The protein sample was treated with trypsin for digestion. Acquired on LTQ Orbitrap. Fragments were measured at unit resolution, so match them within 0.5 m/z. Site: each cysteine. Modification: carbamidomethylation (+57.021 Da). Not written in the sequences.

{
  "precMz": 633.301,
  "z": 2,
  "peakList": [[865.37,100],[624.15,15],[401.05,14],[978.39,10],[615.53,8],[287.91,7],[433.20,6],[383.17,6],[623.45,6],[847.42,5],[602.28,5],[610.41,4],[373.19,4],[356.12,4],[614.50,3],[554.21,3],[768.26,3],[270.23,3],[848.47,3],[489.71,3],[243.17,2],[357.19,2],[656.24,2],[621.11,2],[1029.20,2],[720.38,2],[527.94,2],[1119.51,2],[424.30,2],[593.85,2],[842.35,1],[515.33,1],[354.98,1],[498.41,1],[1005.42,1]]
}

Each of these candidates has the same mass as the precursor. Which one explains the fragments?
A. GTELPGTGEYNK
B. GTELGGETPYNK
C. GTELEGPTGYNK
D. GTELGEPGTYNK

Final answer: A, GTELPGTGEYNK. b and y ions matched: 16 for A, 12 for B, 11 for C and 11 for D.

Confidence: very high
Labelled peaks: 356.12 y6(2+), 768.26 y7, 865.37 y8, 433.20 y8(2+), 978.39 y9, 489.71 y9(2+), 554.21 y10(2+), 287.91 b3, 401.05 b4, 656.24 b7, 842.35 b9, 1005.42 b10, 1119.51 b11, 243.17 y2-H2O, 847.42 y8-H2O, 383.17 b4-H2O, 373.19 a4, 624.15 precursor-H2O(2+), 848.47 y8-H2O+i